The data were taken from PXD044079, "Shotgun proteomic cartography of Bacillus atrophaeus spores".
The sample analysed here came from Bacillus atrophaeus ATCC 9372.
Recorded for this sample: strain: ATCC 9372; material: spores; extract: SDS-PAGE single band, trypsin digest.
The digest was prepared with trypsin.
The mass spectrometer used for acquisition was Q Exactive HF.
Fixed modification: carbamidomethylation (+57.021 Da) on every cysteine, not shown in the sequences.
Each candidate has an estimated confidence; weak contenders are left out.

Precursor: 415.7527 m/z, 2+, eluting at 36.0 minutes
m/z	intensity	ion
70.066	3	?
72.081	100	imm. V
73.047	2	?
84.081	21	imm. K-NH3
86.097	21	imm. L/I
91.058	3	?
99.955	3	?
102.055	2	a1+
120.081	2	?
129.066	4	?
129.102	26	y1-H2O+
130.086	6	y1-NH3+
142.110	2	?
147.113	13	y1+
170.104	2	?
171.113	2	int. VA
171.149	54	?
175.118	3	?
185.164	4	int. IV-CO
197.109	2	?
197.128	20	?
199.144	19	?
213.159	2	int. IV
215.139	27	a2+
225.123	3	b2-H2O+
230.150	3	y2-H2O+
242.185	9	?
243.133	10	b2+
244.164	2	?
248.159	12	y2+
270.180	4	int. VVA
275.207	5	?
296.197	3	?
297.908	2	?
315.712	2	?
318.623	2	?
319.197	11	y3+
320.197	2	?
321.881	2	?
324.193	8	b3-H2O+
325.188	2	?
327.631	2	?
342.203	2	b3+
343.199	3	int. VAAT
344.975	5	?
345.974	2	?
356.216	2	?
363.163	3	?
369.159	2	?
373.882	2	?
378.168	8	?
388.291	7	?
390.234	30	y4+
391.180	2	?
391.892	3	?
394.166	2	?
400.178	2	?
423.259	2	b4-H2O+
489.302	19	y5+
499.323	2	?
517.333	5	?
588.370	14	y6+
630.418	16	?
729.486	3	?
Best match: EIVVAATK (very strong)
PTMs: none; Calculated mass: 829.4909 Da; Bonds covered: 6 of 7; Source protein: Lipoprotein (BATR1942_14285, A0ABN3ZES5); Residues: 30-37; Species: Bacillus atrophaeus; Measured neutral mass: 829.491 Da
Probable co-eluting peptide: VVIELKK (2+), giving 199.14 b2+; 275.21 y2+; 388.29 y3+; 517.33 y4+; 630.42 y5+; 729.49 y6+